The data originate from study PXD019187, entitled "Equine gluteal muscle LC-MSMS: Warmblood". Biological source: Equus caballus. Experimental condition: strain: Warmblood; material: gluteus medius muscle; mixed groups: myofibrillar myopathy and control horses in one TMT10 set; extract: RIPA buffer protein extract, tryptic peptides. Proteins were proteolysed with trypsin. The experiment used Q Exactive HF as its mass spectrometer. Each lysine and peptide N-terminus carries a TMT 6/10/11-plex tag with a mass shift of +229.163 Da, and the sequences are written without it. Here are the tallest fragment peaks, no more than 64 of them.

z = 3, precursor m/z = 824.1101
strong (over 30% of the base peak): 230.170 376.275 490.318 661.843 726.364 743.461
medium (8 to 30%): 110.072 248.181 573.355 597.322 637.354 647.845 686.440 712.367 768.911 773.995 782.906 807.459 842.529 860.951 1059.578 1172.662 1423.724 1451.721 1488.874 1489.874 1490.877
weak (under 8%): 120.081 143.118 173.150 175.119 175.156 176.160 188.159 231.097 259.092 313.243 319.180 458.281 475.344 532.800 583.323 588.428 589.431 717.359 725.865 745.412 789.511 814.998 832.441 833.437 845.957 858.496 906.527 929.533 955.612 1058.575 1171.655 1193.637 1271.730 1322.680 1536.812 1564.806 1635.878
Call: FRSETITEEELVGLM(+15.99)NK
Probability: 0.99
Next best: -
Modified residues: oxidation on M15
Elemental formula: C102[13C]8H182N24[15N]2O35S
Calculated monoisotopic mass: 2469.3191 Da
Precursor error: -4.3 ppm
Intensity explained: 69%
Measured neutral mass: 2469.308 Da
Residues whose order the peaks leave open: F1-T7
Fragment matches: [(726.364, "b10^2"), (230.170, "tag ion"), (743.461, "y5-CH4SO"), (376.275, "y1"), (661.843, "b9^2"), (490.318, "y2"), (573.355, "y3-CH4SO"), (782.906, "b11^2"), (1451.721, "b10"), (597.322, "b8^2"), (807.459, "y5"), (842.529, "y6-CH4SO"), (637.354, "y3"), (686.440, "y4-CH4SO"), (1423.724, "a10"), (860.951, "b13^2"), (1322.680, "b9"), (1564.806, "b11"), (1193.637, "b8"), (906.527, "y6"), (1536.812, "a11"), (532.800, "b7^2"), (319.180, "y3^2"), (120.081, "F immonium"), (833.437, "b5-NH3"), (955.612, "y7-CH4SO"), (832.441, "b12^2"), (259.092, "internal EE"), (717.359, "b10-H2O^2"), (231.097, "internal ET")]